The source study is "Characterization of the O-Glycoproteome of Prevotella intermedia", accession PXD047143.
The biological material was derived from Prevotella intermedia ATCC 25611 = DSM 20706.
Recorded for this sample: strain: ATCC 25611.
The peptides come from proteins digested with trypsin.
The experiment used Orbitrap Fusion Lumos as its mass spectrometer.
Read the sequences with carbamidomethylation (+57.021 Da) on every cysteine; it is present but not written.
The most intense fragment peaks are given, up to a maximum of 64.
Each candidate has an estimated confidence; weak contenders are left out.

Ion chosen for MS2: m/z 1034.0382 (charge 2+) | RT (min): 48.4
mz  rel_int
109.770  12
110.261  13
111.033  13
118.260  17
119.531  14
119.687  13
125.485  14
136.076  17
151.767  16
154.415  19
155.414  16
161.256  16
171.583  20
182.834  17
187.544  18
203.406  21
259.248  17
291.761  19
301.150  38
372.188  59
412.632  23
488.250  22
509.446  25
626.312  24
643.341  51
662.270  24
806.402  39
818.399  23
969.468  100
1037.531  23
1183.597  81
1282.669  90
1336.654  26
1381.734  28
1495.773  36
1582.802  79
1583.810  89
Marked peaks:
m/z 643.341: y5
m/z 806.402: y6 +Y
m/z 969.468: y7 +Y
m/z 1183.597: y9 +TI
m/z 1282.669: y10 +V
m/z 1381.734: y11 +V
m/z 1495.773: y12 +N
m/z 1582.802: y13 +S
m/z 301.150: b3 +TAQ
m/z 372.188: b4 +A
m/z 626.312: y5-NH3
m/z 136.076: imm. Y
m/z 1583.810: y13 13C
Peptide call: TAQAISNVVTIYYPIEER
Confidence in the match: 99%
PTMs: none
Elemental formula: C93H147N23O30
Calculated mass: 2066.0684 Da
Precursor mass error: -3.2 ppm
Matched intensity: 62%
Backbone bonds with an ion: 10 of 17
Residues the ladder does not order: T1-Q3, T10-I11, P14-R18